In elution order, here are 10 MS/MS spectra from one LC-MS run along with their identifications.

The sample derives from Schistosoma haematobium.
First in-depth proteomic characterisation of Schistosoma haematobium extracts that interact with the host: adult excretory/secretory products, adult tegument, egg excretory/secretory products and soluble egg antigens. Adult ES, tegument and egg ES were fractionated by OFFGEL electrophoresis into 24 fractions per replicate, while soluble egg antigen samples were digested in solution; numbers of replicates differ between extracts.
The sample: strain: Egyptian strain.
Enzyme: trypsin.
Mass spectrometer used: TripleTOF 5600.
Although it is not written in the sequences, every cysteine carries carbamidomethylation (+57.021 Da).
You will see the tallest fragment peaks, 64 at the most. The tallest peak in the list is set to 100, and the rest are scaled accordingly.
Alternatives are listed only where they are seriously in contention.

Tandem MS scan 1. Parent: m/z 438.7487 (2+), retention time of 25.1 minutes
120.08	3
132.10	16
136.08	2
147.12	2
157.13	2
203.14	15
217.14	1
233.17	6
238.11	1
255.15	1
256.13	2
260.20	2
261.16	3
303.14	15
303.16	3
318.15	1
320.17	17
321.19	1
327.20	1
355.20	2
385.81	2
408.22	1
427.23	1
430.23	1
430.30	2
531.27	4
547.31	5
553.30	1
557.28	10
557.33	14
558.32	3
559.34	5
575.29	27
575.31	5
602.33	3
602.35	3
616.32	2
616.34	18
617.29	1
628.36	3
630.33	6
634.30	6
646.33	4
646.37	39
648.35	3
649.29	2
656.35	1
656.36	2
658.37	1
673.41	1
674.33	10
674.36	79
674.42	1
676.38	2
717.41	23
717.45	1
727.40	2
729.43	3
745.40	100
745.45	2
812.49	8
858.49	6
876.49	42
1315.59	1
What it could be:
1) M[Oxidation]GIEAVIK - 90%
Modified residues: oxidation on M1
Measured neutral mass: 875.483 Da
Marked peaks:
* 147.12 = y1
* 260.20 = y2
* 318.15 = b3
* 430.23 = precursor-NH3^2
* 430.30 = y4
* 553.30 = b6-CH4SO
* 559.34 = y5
* 617.29 = b6

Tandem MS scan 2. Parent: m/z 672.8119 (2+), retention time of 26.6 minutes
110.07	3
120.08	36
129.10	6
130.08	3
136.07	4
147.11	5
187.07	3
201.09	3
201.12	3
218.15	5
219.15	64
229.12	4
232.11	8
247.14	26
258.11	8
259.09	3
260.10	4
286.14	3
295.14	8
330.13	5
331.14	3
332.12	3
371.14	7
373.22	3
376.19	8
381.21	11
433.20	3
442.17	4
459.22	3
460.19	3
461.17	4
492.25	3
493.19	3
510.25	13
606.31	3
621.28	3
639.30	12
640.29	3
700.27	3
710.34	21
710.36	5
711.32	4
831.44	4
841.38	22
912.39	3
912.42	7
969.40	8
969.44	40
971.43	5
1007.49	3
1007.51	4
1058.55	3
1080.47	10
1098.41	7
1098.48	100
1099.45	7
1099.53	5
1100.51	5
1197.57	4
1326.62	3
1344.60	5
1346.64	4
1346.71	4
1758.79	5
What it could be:
1) FVEGAMAEEYAK - 99%
Modified residues: none
Measured neutral mass: 1343.609 Da
Marked peaks:
* 120.08 = imm(F)
* 129.10 = y1-H2O
* 130.08 = y1-NH3
* 136.07 = imm(Y)
* 147.11 = y1
* 187.07 = internal EG
* 201.09 = internal AE
* 201.12 = y2-NH3
* 218.15 = y2
* 219.15 = a2
* 229.12 = internal VE
* 247.14 = b2
* 258.11 = internal EGA
* 259.09 = internal EE
* 286.14 = internal VEG
* 330.13 = internal AEE
* 331.14 = internal GAMA
* 332.12 = internal MAE
* 376.19 = b3
* 381.21 = y3
* 433.20 = b4
* 461.17 = internal MAEE
* 492.25 = y4-H2O
* 493.19 = internal AEEY
* 510.25 = y4
* 621.28 = y5-H2O
* 639.30 = y5
* 710.34 = y6
* 841.38 = y7
* 912.42 = y8
* 969.44 = y9
* 1080.47 = y10-H2O
* 1098.48 = y10

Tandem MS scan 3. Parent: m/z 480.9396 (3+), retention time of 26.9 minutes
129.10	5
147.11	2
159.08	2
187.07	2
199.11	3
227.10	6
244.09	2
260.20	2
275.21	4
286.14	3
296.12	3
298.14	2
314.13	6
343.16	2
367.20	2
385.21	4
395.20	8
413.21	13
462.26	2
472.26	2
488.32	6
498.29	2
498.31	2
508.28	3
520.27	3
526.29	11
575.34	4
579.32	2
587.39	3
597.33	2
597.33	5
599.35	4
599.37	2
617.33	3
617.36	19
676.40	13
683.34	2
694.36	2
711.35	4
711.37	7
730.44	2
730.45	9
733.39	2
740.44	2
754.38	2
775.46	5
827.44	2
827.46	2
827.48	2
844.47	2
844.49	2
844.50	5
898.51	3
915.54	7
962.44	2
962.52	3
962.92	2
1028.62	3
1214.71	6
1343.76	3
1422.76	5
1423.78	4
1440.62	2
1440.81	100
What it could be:
1) PESVIANIENVKK - 99%
Modified residues: none
Measured neutral mass: 1439.797 Da
Marked peaks:
* 129.10 = y1-H2O
* 147.11 = y1
* 199.11 = a2
* 227.10 = b2
* 275.21 = y2
* 286.14 = a3
* 296.12 = b3-H2O
* 314.13 = b3
* 343.16 = internal ENV
* 385.21 = a4
* 395.20 = b4-H2O
* 413.21 = b4
* 488.32 = y4
* 498.29 = a5
* 508.28 = b5-H2O
* 526.29 = b5
* 579.32 = b6-H2O
* 597.33 = b6
* 599.35 = y5-H2O
* 617.36 = y5
* 711.37 = b7
* 730.44 = y6
* 827.46 = y7-NH3
* 844.49 = y7
* 898.51 = y8-NH3
* 915.54 = y8
* 1028.62 = y9
* 1214.71 = y11
* 1343.76 = y12
* 1440.81 = precursor

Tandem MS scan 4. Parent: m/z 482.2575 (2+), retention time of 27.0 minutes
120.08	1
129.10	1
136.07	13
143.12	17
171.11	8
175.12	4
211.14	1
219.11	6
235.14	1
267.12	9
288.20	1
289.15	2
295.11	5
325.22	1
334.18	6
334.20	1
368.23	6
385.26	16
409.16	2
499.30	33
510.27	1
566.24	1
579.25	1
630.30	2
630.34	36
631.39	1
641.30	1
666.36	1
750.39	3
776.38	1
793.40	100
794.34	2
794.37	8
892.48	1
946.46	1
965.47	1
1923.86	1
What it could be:
1) AVYMNPLR - 99%
Modified residues: none
Measured neutral mass: 962.500 Da
Marked peaks:
* 136.07 = imm(Y)
* 143.12 = a2
* 171.11 = b2
* 175.12 = y1
* 211.14 = internal PL
* 267.12 = internal YM-CO
* 288.20 = y2
* 295.11 = internal YM
* 334.18 = b3
* 368.23 = y3-NH3
* 385.26 = y3
* 409.16 = internal YMN
* 499.30 = y4
* 579.25 = b5
* 630.34 = y5
* 776.38 = y6-NH3
* 793.40 = y6
* 892.48 = y7

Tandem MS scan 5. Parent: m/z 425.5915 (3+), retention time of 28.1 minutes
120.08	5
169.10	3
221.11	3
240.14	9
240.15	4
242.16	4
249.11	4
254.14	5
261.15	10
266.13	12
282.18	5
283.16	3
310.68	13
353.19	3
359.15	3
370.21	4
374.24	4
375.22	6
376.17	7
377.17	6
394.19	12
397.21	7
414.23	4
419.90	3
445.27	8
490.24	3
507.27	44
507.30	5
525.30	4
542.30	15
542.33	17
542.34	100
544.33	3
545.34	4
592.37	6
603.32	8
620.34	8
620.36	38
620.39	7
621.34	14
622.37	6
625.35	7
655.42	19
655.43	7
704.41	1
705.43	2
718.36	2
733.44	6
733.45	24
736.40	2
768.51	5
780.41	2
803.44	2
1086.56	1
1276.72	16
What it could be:
1) HQQIIIPALNK - 99%
Modified residues: none
Measured neutral mass: 1273.753 Da
Marked peaks:
* 254.14 = b4^2
* 261.15 = y2
* 266.13 = b2
* 282.18 = internal IPA
* 310.68 = b5^2
* 370.21 = internal QQI
* 374.24 = y3
* 376.17 = b3-H2O
* 394.19 = b3
* 490.24 = b4-NH3
* 507.27 = b4
* 525.30 = y5-NH3
* 542.33 = y5
* 603.32 = b5-NH3
* 620.36 = b5
* 655.42 = y6
* 733.44 = b6
* 768.51 = y7

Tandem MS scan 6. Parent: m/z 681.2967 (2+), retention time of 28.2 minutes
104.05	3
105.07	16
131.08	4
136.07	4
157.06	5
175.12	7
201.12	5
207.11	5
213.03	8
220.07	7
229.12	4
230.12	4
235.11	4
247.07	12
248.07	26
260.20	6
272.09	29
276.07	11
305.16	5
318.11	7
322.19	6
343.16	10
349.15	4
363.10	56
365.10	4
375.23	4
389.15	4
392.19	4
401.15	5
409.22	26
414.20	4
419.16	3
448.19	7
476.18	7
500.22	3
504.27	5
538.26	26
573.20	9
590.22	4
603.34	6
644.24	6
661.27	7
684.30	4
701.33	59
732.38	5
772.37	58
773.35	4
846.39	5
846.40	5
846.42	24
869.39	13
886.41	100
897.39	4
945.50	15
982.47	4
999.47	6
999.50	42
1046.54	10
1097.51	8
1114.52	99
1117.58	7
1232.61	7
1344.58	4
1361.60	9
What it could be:
1) SCDLNAYESFR - 99%
Modified residues: only the fixed ones
Measured neutral mass: 1360.579 Da
Marked peaks:
* 136.07 = imm(Y)
* 175.12 = y1
* 207.11 = internal AY-CO
* 220.07 = a2
* 229.12 = internal DL
* 235.11 = internal AY
* 248.07 = b2
* 276.07 = internal CD
* 305.16 = y2-NH3
* 322.19 = y2
* 343.16 = internal DLN
* 349.15 = internal NAY
* 363.10 = b3
* 389.15 = internal CDL
* 392.19 = y3-NH3
* 409.22 = y3
* 414.20 = internal DLNA
* 448.19 = a4
* 476.18 = b4
* 538.26 = y4
* 573.20 = b5-NH3
* 590.22 = b5
* 644.24 = b6-NH3
* 661.27 = b6
* 684.30 = y5-NH3
* 701.33 = y5
* 772.37 = y6
* 869.39 = y7-NH3
* 886.41 = y7
* 982.47 = y8-NH3
* 999.50 = y8
* 1097.51 = y9-NH3
* 1114.52 = y9

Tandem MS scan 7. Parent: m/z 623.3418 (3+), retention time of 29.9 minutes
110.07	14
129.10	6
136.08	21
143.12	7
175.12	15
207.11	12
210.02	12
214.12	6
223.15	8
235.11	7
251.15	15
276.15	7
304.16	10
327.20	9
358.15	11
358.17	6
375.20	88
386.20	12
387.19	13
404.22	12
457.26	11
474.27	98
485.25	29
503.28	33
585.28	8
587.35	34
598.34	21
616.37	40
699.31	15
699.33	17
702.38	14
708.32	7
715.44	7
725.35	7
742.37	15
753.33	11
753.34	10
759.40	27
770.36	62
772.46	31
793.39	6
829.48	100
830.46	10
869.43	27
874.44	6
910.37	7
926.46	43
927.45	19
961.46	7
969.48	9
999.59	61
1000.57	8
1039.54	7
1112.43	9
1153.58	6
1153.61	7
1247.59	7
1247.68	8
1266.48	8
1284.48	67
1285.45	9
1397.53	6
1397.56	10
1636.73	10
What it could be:
1) YGHLNNAVGLGGVIVQEK - 99%
Modified residues: none
Measured neutral mass: 1867.004 Da
Marked peaks:
* 110.07 = imm(H)
* 129.10 = y1-H2O
* 136.08 = imm(Y)
* 214.12 = internal GGV
* 223.15 = internal HL-CO
* 251.15 = internal HL
* 276.15 = y2
* 327.20 = internal VGLG
* 358.15 = b3
* 386.20 = y3-H2O
* 387.19 = y3-NH3
* 404.22 = y3
* 503.28 = y4
* 585.28 = b5
* 616.37 = y5
* 699.31 = b6
* 715.44 = y6
* 742.37 = a7
* 753.33 = b7-NH3
* 770.36 = b7
* 772.46 = y7
* 829.48 = y8
* 869.43 = b8
* 926.46 = b9
* 999.59 = y10
* 1039.54 = b10
* 1153.58 = b12

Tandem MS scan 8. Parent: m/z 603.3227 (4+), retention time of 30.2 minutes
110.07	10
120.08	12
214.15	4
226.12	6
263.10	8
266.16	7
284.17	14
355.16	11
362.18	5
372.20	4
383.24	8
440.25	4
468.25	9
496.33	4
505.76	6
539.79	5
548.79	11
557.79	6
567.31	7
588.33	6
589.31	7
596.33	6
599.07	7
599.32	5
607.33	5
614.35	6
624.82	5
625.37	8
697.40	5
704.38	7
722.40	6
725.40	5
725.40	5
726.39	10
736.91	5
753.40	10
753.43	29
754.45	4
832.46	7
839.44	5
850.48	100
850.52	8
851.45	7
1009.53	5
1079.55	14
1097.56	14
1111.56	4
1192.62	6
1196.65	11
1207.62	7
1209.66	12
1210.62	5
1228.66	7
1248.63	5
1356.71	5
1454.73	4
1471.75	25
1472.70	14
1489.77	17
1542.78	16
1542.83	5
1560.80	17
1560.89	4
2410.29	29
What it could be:
1) QIHNIHIGNSLFDAPGAEIVHK - 90%
Modified residues: none
Measured neutral mass: 2409.262 Da
Marked peaks:
* 110.07 = imm(H)
* 120.08 = imm(F)
* 214.15 = a2
* 263.10 = internal FD
* 266.16 = y2-H2O
* 284.17 = y2
* 355.16 = internal PGAE
* 362.18 = b3-NH3
* 372.20 = b6^2
* 383.24 = y3
* 468.25 = internal PGAEI
* 496.33 = y4
* 505.76 = b9-NH3^2
* 548.79 = b10-H2O^2
* 557.79 = b10^2
* 567.31 = internal PGAEIV
* 588.33 = b5-H2O
* 589.31 = b5-NH3
* 599.07 = precursor-NH3^4
* 599.32 = precursor-NH3^4 13C
* 625.37 = y5
* 753.43 = y7
* 832.46 = y8-H2O
* 850.48 = y8
* 1009.53 = b9-H2O
* 1097.56 = b10-NH3
* 1209.66 = b11-H2O
* 1356.71 = b12-H2O
* 1471.75 = b13-H2O
* 1489.77 = b13
* 1542.78 = b14-H2O
* 1560.80 = b14

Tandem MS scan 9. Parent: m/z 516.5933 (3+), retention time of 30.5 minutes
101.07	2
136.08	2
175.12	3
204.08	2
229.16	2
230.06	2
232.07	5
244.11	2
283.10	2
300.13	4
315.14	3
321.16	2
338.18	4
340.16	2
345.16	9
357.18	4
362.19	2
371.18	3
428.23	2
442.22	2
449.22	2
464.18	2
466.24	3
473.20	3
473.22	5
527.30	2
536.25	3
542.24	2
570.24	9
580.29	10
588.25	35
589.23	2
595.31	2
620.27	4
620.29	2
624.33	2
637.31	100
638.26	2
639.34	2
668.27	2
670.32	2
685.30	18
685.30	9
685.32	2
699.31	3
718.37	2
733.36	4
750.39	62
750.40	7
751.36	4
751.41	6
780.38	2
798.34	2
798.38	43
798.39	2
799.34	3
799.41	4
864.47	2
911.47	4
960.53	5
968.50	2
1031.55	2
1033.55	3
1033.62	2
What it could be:
1) CALQDPLIGNQYR - 99%
Modified residues: only the fixed ones
Measured neutral mass: 1546.758 Da
Marked peaks:
* 101.07 = imm(Q)
* 136.08 = imm(Y)
* 175.12 = y1
* 204.08 = a2
* 232.07 = b2
* 321.16 = y2-NH3
* 338.18 = y2
* 345.16 = b3
* 357.18 = internal LQD
* 449.22 = y3-NH3
* 466.24 = y3
* 473.22 = b4
* 570.24 = b5-H2O
* 580.29 = y4
* 588.25 = b5
* 620.27 = y5-NH3
* 637.31 = y5
* 668.27 = b6-NH3
* 685.30 = b6
* 733.36 = y6-NH3
* 750.39 = y6
* 780.38 = b7-H2O
* 798.38 = b7
* 911.47 = b8
* 960.53 = y8
* 968.50 = b9

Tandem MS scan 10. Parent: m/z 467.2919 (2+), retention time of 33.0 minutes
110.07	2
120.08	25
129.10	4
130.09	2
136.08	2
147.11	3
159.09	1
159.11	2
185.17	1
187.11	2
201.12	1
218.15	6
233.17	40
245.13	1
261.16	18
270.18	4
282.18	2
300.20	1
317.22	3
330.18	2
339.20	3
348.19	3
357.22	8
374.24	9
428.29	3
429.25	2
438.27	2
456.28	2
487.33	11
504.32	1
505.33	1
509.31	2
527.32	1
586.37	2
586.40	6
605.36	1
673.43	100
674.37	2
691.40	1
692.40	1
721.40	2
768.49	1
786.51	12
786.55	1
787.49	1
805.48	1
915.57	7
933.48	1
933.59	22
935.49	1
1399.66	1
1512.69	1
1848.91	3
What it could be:
1) FLSVLGVAK - 99%
Modified residues: none
Measured neutral mass: 932.569 Da
Marked peaks:
* 120.08 = imm(F)
* 129.10 = y1-H2O
* 130.09 = y1-NH3
* 147.11 = y1
* 159.11 = internal SV-CO
* 187.11 = internal SV
* 201.12 = y2-NH3
* 218.15 = y2
* 233.17 = a2
* 261.16 = b2
* 270.18 = internal VLG
* 317.22 = y3
* 330.18 = b3-H2O
* 348.19 = b3
* 357.22 = y4-NH3
* 374.24 = y4
* 429.25 = b4-H2O
* 487.33 = y5
* 586.40 = y6
* 673.43 = y7
* 768.49 = y8-H2O
* 786.51 = y8
* 933.59 = precursor